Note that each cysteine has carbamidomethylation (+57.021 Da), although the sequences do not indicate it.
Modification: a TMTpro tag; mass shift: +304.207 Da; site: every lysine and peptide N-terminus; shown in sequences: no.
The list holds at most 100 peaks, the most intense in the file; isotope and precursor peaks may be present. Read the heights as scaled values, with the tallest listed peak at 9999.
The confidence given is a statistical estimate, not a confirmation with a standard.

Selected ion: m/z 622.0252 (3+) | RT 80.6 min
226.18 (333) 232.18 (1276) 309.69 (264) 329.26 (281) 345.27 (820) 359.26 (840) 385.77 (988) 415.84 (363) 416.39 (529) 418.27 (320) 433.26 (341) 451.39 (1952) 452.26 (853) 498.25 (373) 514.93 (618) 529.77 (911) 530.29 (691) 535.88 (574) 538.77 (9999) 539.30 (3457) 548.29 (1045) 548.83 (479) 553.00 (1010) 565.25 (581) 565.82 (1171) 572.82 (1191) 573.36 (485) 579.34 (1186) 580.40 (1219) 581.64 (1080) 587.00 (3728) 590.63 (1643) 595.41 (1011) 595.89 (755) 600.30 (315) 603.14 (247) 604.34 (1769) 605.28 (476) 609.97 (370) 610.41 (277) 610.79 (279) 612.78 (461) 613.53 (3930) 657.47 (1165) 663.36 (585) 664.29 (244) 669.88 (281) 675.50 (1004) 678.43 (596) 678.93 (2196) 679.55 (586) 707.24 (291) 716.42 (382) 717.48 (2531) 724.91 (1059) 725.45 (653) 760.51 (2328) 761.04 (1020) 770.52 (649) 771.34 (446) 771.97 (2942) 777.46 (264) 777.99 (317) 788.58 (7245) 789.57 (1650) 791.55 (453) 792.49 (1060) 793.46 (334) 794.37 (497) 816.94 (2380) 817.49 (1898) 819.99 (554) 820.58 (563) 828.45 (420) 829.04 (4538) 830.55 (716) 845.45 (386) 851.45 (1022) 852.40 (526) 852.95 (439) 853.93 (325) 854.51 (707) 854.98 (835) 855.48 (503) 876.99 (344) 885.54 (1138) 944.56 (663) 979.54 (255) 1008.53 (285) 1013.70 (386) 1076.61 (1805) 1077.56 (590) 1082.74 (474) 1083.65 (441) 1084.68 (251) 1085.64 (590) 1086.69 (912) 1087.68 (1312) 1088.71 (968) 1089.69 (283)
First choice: LGLSLPQGSQYAIGR
Estimated confidence: very strong
Mods: only the fixed ones | Monoisotopic mass: 1863.0539 Da | Bond coverage: 10 of 14 | Protein match: Hydride transferase 1 (KY5_1235, A0A291Q409) | Organism: Streptomyces formicae | Neutral mass: 1863.054 Da | Residues whose order the peaks leave open: G2-S4, S9-Q10, G14-R15
Peak labels:
232.18 → y2
345.27 → y3
416.39 → y4
579.34 → y5
794.37 → y7
851.45 → y8
979.54 → y9
1076.61 → y10
538.77 → y10^2
595.41 → y11^2
418.27 → b1
675.50 → b4
788.58 → b5
885.54 → b6
1013.70 → b7
535.88 → b8^2
724.91 → b11^2
816.94 → b13^2
529.77 → y10-H2O^2
657.47 → b4-H2O
770.52 → b5-H2O
760.51 → b12^2 or a5
789.57 → b5 M+1
852.40 → y8 M+1
1077.56 → y10 M+1

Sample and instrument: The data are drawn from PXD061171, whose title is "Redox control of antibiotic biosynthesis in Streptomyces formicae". Sample organism: Streptomyces formicae. The protein sample was treated with trypsin for digestion. MS instrument: Orbitrap Eclipse | fragmentation: CID. Fragment tolerance: 0.5 m/z.